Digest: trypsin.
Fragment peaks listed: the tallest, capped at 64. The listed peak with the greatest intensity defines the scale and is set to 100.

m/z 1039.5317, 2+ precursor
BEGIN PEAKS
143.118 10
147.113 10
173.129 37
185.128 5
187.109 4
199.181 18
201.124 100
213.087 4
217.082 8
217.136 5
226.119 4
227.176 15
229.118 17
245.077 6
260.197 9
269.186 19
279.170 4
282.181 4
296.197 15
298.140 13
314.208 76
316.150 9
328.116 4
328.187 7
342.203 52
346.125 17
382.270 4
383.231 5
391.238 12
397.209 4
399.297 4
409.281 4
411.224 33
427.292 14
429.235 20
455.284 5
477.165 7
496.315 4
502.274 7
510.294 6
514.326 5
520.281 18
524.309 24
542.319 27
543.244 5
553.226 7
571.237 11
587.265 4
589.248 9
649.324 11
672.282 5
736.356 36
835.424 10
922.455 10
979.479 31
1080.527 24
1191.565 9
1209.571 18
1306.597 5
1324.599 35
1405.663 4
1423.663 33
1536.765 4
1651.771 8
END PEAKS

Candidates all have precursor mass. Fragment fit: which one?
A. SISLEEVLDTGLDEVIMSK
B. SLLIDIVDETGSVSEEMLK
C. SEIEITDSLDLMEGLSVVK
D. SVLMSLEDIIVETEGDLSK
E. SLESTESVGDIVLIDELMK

Candidate B: SLLIDIVDETGSVSEEMLK.

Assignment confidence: confident, 99%
Annotated peaks: 147.113: y1 +K | 260.197: y2 +L | 391.238: y3 +M | 520.281: y4 +E | 649.324: y5 +E | 736.356: y6 +S | 835.424: y7 +V | 922.455: y8 +S | 979.479: y9 +G | 1080.527: y10 +T | 1209.571: y11 +E | 1324.599: y12 +D | 1423.663: y13 +V | 1651.771: y15 +DI | 201.124: b2 +SL | 314.208: b3 +L | 427.292: b4 +I | 542.319: b5 +D | 502.274: y4-H2O | 1191.565: y11-H2O | 1306.597: y12-H2O | 1405.663: y13-H2O | 296.197: b3-H2O | 409.281: b4-H2O | 524.309: b5-H2O | 173.129: a2 | 399.297: a4 | 514.326: a5 | 187.109: int. SV | 199.181: int. LL-CO | 217.082: int. SE | 227.176: int. LL | 229.118: int. ID | 245.077: int. DE | 298.140: int. VSE-H2O | 316.150: int. VSE | 328.116: int. DET-H2O | 328.187: int. DIV | 342.203: int. LID | 346.125: int. DET | 455.284: int. LLID | 477.165: int. SEEM